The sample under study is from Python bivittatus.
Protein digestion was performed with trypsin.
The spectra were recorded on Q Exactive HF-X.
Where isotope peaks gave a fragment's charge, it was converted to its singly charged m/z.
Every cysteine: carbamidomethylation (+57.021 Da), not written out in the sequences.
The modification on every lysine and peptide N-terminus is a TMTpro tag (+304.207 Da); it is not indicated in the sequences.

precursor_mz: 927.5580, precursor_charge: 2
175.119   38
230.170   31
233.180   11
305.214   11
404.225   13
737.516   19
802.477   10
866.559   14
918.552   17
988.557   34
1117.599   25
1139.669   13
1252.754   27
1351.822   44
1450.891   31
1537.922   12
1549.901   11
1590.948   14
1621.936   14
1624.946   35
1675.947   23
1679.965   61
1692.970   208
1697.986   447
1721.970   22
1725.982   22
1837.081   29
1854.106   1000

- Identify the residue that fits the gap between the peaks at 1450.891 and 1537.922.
  The gap amounts to 87.031; the matching residue is serine (S) at residue mass 87.032.

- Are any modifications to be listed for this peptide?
  Negative.

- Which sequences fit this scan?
  1) KEWSIVVSAAR [near certain]

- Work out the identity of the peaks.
  - y(1), 175.119
- y(4), 404.225
- y(8), 802.477
- y(9), 988.557
- y(10), 1117.599
- b(1), 737.516
- b(2), 866.559
- b(4), 1139.669
- b(5), 1252.754
- b(6), 1351.822
- b(7), 1450.891
- b(8), 1537.922
- b(9)-H2O, 1590.948
- parent-H2O 2+, 918.552
- parent, 1854.106
- intact tag, 305.214

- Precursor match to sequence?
  From the calculated m/z, 927.5583, an error of -0.3 ppm follows.

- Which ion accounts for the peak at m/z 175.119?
  m/z 175.119 is due to y(1), that is, the last residue (R), charge 1+.

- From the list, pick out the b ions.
  b1, b2, b4, b5, b6, b7 and b8.

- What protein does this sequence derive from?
  Titin (TTN, A0A9F5I8Y1), residues 30826 to 30836.